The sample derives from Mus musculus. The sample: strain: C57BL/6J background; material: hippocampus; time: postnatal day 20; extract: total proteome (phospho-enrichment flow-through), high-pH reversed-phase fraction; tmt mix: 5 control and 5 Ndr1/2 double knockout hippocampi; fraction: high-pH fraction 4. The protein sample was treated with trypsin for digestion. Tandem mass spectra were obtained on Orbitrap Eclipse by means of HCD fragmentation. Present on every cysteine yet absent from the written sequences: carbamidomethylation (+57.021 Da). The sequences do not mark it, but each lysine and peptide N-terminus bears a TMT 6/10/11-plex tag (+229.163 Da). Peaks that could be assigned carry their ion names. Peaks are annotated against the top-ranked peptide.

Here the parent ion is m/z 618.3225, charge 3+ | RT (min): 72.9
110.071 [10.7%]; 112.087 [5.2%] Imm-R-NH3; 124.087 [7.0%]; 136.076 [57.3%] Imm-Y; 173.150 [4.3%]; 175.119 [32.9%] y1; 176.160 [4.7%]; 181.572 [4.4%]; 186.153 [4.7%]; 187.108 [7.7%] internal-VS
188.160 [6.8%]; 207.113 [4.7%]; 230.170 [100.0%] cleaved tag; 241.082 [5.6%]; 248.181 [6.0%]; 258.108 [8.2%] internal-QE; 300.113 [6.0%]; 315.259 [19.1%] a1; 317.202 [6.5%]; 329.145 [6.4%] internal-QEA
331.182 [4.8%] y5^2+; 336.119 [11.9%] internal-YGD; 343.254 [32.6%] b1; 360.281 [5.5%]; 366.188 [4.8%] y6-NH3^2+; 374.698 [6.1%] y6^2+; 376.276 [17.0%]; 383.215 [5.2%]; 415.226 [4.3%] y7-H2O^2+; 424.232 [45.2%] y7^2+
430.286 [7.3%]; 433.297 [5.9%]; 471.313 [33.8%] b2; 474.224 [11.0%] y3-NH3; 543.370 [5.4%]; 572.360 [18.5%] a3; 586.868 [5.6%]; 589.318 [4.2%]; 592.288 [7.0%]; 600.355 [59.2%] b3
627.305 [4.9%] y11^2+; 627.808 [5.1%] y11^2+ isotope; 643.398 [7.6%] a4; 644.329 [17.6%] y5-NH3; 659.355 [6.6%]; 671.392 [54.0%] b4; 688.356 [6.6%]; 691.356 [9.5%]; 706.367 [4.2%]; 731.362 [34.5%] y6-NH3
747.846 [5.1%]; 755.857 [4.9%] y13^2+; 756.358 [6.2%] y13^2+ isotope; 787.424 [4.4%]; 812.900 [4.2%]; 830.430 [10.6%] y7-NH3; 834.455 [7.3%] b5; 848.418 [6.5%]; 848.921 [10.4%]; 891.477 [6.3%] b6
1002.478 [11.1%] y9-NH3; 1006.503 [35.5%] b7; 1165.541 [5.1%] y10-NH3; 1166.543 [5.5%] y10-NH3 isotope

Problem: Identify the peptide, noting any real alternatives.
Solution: IQEAYGDVSGLCRR
Chance of being right: 99%
Lower-ranked matches: -